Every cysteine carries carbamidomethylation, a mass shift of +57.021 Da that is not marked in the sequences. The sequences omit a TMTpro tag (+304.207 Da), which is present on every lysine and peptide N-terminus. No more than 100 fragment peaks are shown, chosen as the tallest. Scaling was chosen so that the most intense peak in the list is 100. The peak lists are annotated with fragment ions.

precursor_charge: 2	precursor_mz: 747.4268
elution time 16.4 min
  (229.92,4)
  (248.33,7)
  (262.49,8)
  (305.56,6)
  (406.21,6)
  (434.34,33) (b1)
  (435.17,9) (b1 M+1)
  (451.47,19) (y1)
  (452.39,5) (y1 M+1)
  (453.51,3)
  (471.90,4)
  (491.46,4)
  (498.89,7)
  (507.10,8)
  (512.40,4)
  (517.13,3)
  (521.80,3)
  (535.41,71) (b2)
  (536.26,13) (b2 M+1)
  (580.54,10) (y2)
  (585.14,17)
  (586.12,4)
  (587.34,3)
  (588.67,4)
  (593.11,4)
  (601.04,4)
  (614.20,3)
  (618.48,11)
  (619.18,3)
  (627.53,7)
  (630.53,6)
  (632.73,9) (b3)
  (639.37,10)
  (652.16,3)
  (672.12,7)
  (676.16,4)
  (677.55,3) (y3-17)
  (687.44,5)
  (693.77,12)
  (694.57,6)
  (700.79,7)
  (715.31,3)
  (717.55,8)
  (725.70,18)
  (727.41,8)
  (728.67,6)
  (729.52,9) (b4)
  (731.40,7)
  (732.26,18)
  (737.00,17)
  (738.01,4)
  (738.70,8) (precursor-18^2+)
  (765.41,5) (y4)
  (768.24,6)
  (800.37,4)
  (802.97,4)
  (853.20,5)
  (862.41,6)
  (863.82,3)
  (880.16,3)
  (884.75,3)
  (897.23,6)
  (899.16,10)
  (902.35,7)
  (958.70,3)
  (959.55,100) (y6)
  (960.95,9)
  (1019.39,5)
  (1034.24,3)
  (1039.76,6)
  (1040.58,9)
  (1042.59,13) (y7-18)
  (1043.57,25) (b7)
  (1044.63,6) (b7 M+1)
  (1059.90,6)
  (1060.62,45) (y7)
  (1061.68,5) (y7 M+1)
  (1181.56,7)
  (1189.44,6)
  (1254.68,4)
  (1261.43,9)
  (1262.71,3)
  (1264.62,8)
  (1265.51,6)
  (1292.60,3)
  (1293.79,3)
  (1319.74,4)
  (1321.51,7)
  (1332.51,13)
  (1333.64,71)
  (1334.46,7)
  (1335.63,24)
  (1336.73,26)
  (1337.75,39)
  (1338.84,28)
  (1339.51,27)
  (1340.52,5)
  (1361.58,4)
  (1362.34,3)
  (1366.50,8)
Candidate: ETPPANEK
ID confidence: very strong, 99%
Calculated mass: 1492.8383 Da
Observed mass: 1492.839 Da

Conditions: Sample origin: Mus musculus. Sample conditions: material: liver; mixed channels: liver from 8 mouse strains (129S1/SvImJ, A/J, C57BL/6J, CAST/EiJ, NOD/ShiLtJ, NZO/HlLtJ, PWK/PhJ, WSB/EiJ). The peptides result from digestion with trypsin. Spectra from Orbitrap Eclipse, fragmentation method CID. Fragment masses are of low resolution, good to about 0.5 m/z.